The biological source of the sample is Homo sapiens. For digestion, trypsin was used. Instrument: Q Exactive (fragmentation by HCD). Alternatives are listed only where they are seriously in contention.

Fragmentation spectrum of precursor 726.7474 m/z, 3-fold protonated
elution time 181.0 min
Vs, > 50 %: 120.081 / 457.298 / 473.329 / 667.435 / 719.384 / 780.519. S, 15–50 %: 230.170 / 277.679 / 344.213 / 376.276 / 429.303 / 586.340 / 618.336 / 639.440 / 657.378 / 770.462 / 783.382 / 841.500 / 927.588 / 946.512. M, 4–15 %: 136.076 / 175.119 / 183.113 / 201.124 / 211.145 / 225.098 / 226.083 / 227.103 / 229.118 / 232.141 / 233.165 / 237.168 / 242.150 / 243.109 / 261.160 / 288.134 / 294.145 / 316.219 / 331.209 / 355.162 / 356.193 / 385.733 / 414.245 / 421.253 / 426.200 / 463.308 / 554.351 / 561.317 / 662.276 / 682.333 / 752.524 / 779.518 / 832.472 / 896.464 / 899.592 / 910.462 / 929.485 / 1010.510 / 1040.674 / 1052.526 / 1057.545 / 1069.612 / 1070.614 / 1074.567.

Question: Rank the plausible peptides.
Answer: (tmt)-NIPLLFLQNITGFM(ox)VGR [confident]

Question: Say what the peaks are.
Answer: 120.081: imm(F), 175.119: y(1), 211.145: IP internal, 230.170: tag ion, 232.141: y(2), 233.165: LF-CO internal, 242.150: LQ internal, 243.109: QN internal, 261.160: LF internal, 316.219: a(1), 331.209: y(3), 344.213: b(1), 356.193: LQN internal, 414.245: y(4)-CH4SO, 429.303: a(2), 457.298: b(2), 554.351: b(3), 561.317: y(5)-CH4SO, 618.336: y(6)-CH4SO, 639.440: a(4), 667.435: b(4), 682.333: y(6), 719.384: y(7)-CH4SO, 752.524: a(5), 780.519: b(5), 783.382: y(7), 832.472: y(8)-CH4SO, 896.464: y(8), 899.592: a(6), 927.588: b(6), 946.512: y(9)-CH4SO, 1010.510: y(9), 1040.674: b(7), 1074.567: y(10)-CH4SO

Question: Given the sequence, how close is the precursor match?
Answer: m/z calculated: 726.7484. Resulting error: -1.4 ppm.

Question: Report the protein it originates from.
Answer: Methylcrotonoyl-CoA carboxylase beta chain, mitochondrial (MCCC2, Q9HCC0), residues 395 to 411.